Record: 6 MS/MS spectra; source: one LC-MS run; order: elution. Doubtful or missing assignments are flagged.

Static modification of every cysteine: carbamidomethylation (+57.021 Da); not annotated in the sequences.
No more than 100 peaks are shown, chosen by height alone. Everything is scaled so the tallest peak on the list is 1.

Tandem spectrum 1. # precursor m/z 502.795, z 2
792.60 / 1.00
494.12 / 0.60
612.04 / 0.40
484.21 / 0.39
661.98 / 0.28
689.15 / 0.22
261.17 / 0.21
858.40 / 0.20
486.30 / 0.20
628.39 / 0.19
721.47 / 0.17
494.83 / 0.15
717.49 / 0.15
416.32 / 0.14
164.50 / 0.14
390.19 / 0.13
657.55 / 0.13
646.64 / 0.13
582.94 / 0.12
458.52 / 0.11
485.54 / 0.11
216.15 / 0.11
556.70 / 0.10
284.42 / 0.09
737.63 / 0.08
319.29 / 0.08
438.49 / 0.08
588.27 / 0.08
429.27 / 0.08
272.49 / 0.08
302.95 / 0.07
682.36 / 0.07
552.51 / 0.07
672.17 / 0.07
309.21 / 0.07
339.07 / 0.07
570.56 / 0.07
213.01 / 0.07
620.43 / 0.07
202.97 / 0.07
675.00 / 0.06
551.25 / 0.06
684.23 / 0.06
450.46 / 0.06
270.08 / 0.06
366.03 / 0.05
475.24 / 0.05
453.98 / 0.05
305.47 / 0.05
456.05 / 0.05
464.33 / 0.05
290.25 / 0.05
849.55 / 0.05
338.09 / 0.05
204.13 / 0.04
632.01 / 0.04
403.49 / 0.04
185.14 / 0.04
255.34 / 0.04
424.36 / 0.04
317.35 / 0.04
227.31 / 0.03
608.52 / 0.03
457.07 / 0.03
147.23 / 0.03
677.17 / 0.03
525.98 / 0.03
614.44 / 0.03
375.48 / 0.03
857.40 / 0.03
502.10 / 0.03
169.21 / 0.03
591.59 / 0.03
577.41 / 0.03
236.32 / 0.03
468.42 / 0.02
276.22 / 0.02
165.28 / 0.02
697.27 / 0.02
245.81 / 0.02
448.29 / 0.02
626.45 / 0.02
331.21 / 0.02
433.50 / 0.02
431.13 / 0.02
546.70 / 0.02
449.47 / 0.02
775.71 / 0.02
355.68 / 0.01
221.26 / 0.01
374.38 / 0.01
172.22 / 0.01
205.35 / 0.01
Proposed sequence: LVATTQMIK
Est. probability: 0.45
Explained peaks:
147.23 y1
185.14 a2
284.42 b3
468.42 b5-H2O
486.30 b5
494.12 precursor-H2O++
614.44 b6
620.43 y5
717.49 a7
721.47 y6
792.60 y7
858.40 b8

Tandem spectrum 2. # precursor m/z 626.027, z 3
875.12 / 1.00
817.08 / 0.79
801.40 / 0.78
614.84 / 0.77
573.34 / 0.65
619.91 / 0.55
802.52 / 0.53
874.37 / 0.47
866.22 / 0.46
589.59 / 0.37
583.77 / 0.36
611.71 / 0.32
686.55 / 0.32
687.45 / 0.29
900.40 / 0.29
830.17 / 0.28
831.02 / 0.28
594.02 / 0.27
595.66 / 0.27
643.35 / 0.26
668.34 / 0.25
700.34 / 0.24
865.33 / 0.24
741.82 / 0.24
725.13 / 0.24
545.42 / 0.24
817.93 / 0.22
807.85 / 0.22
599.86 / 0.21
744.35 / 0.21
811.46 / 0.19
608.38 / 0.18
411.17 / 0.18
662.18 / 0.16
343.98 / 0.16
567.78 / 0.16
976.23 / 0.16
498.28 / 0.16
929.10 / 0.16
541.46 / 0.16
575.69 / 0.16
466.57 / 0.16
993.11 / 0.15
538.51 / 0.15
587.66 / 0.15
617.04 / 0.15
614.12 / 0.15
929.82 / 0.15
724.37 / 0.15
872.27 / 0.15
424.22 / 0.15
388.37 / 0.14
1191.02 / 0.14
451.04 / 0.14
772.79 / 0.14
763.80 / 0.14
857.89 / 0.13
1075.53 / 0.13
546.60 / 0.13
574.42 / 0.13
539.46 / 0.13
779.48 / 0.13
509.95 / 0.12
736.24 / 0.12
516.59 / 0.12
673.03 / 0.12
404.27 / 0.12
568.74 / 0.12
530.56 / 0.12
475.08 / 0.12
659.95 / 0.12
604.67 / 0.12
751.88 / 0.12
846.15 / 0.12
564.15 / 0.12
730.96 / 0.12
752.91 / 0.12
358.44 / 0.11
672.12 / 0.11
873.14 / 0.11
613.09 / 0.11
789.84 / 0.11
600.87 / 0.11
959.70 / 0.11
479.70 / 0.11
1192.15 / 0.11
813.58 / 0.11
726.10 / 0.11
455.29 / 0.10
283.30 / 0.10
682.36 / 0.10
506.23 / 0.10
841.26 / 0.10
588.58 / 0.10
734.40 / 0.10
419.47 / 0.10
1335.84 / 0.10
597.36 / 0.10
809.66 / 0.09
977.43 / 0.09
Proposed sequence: unassigned

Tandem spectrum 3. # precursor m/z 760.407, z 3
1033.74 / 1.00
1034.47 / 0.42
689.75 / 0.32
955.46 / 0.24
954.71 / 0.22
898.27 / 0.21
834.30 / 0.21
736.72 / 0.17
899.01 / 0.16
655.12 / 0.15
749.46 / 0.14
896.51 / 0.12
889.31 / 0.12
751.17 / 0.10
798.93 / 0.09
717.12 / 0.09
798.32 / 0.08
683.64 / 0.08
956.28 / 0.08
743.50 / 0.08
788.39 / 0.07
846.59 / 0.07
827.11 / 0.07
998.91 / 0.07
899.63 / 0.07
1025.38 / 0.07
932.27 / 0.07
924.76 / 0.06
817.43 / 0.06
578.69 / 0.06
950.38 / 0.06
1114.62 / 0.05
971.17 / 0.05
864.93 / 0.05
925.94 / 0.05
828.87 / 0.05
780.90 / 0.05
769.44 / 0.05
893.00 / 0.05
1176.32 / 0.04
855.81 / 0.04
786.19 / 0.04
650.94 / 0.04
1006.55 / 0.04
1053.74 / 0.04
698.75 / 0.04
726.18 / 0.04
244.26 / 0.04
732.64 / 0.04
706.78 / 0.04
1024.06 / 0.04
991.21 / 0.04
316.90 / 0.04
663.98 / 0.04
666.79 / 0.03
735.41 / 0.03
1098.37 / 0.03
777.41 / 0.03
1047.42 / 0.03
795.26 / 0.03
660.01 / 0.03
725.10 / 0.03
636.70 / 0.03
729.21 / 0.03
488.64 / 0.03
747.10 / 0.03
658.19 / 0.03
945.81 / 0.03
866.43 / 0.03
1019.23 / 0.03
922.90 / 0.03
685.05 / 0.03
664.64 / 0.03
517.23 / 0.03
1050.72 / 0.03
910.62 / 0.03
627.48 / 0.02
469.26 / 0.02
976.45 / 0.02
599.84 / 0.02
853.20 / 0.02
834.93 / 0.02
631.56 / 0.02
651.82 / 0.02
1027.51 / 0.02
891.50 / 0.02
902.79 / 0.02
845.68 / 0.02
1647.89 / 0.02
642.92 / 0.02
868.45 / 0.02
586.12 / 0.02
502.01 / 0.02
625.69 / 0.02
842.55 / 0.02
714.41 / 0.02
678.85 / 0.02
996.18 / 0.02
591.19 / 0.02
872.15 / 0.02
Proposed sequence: NVSALQAWTHGPLSGQTKVER
Est. probability: 0.90
Intensity explained: 35% | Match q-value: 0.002 | Organism: Lactiplantibacillus plantarum
Explained peaks:
655.12 y12++
689.75 y19+++
798.32 y14++
817.43 y7
834.30 y15++
889.31 y16-H2O++ or y16-NH3++
898.27 y16++
954.71 y17++
1033.74 y19++
1114.62 y10
1647.89 b16

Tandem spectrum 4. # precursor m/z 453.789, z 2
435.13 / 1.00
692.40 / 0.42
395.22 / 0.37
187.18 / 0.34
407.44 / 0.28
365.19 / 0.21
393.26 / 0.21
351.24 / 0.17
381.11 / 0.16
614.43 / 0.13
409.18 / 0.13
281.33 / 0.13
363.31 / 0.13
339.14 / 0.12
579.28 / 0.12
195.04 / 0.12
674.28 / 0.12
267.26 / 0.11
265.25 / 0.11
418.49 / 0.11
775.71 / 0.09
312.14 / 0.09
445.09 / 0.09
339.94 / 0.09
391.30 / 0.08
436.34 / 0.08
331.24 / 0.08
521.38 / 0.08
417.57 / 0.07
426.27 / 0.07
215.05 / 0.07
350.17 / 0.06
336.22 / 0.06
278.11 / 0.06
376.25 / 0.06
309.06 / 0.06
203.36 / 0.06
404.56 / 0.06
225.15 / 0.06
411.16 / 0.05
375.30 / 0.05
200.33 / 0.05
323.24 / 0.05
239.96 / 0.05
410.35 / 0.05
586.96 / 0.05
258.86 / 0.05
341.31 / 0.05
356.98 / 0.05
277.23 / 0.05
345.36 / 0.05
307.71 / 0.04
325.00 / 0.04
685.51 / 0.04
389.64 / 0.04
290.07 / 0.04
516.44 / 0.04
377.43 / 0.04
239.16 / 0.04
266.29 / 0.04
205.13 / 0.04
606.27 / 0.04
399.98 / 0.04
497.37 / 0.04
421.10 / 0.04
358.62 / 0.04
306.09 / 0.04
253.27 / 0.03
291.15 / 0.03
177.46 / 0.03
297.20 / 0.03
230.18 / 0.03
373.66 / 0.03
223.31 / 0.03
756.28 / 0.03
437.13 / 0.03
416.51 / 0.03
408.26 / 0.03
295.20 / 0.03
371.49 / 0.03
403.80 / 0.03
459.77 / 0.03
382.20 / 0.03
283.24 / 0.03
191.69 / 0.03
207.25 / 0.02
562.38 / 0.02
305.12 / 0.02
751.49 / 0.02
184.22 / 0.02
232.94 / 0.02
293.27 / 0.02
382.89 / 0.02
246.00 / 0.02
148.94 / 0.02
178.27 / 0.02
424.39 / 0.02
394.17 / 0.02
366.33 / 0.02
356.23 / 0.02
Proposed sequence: none found

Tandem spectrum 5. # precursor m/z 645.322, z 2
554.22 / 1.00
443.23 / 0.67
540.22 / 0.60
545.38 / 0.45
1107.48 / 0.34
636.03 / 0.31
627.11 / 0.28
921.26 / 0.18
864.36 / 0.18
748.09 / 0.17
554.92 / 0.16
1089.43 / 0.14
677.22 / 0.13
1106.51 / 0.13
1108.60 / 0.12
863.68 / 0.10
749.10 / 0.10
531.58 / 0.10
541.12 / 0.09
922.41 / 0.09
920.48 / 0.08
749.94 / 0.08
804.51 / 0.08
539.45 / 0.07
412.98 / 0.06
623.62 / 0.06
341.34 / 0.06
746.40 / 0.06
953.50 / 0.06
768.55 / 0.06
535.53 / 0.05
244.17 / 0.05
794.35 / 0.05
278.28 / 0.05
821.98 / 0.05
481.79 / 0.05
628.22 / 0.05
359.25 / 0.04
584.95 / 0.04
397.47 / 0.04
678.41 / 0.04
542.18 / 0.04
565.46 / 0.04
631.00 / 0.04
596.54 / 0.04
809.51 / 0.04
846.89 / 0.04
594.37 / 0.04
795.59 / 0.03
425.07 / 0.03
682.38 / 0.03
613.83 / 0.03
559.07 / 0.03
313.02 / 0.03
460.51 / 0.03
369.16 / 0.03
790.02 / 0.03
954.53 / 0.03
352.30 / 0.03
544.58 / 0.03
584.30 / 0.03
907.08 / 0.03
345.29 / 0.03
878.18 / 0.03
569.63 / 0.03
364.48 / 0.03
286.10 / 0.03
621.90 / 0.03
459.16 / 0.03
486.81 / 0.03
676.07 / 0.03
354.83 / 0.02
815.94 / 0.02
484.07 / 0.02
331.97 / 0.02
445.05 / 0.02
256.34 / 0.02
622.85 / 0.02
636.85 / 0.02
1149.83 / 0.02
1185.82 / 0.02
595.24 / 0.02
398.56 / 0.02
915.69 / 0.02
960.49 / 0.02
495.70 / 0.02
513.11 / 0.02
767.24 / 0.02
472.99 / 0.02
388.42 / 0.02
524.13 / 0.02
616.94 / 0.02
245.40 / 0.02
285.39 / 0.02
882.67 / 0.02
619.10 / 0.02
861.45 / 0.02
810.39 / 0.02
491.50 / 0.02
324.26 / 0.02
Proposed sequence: unassigned

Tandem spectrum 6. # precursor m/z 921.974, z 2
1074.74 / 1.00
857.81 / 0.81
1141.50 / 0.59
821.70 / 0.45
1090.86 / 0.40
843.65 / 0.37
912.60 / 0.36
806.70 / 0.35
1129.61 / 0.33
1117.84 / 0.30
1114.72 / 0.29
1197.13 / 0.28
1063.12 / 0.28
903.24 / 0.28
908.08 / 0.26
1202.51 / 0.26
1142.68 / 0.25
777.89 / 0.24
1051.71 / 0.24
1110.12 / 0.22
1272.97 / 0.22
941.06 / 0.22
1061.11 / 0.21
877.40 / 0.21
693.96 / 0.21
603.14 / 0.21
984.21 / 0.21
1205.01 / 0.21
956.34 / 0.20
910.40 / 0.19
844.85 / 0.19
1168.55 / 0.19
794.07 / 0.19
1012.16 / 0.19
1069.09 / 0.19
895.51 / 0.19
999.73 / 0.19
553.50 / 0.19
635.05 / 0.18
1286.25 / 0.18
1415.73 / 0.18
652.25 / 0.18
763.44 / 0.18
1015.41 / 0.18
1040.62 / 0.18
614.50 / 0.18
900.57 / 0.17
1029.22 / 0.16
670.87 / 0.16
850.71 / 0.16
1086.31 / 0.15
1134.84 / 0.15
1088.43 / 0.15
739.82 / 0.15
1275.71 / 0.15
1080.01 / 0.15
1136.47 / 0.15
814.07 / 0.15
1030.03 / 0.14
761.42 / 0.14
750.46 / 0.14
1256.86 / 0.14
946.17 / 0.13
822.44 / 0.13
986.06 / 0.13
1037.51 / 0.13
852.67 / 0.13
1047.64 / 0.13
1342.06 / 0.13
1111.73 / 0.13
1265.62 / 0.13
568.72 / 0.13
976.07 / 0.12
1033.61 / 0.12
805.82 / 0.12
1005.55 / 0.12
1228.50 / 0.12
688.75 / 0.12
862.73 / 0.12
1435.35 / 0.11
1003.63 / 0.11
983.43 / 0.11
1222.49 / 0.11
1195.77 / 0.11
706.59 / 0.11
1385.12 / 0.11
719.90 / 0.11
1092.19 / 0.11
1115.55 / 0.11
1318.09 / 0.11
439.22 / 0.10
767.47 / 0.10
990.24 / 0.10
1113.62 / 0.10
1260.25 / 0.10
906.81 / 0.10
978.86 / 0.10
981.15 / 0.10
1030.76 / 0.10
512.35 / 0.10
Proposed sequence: no confident match

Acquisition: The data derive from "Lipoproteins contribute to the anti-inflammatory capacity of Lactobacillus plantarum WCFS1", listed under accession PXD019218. This sample is of Lactiplantibacillus plantarum WCFS1 origin. Lactobacillus plantarum WCFS1 wild type and its lgt (prolipoprotein diacylglyceryl transferase) deletion mutant were compared by proteomics of culture supernatant proteins. The aim was to see how loss of lipoprotein acylation changes the secreted proteins, including release of lipoproteins. Culture supernatant proteins TCA-precipitated, SDS-PAGE, five gel slices per sample, in-gel trypsin digestion, C18 cleanup, nanoLC (EASY-nLC) on LTQ Orbitrap XL, label-free quantitation. The sample: strain: WCFS1; material: culture supernatant proteins; medium: chemically defined medium; extract: TCA precipitation, SDS-PAGE gel slices; genotype: lgt deletion mutant; fraction: gel slice 5. Enzyme: trypsin. The peptide ions were fragmented by CID. Fragments were measured at unit resolution, so match them within 0.5 m/z.